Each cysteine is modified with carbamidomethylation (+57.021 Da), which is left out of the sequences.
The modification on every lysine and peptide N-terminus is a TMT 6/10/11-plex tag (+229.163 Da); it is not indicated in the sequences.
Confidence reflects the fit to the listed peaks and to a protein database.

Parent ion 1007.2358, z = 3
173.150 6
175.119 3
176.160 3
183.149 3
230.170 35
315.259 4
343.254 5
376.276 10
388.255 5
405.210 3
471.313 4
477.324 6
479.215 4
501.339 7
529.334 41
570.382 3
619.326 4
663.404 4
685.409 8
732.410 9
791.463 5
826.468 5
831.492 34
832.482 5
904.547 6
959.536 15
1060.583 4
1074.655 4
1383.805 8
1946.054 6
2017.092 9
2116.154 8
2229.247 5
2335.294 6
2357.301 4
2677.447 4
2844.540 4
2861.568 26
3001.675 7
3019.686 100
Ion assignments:
3019.686	precursor
230.170	intact tag
376.276	y1
2017.092	b15
2116.154	b16
685.409	b5
904.547	y5
2335.294	y16
1946.054	b14
477.324	y2
343.254	b1
2229.247	b17
791.463	y4
663.404	y3
1074.655	y7
2677.447	y20
471.313	b3
315.259	a1
2357.301	b18
570.382	b4
Proposed peptide: LGAVDESLSEETQKAVLQWTK (high, 99%)
PTMs: only the fixed ones | Chemical formula: C126[13C]12H226N29[15N]3O42 | Share of listed intensity explained: 55% | Bonds covered: 11 of 20 | Source protein: ERO1-like protein alpha (ERO1A, Q96HE7) | Protein's organism: Homo sapiens

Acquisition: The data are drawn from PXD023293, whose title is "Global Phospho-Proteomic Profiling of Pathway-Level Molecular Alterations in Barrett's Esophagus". This sample is of Homo sapiens origin. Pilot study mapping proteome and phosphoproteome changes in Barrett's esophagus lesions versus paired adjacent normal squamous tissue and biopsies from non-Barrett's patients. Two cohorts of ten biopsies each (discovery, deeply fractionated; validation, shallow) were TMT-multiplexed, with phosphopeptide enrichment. Sample details: material: esophageal biopsy; multiplexed: Barrett's esophagus, paired adjacent normal and non-Barrett's control biopsies. The digest was prepared with trypsin. The experiment used Q Exactive HF-X as its mass spectrometer. These are deconvoluted peaks, so an ion of higher charge, the precursor included, can appear at its 1+ m/z.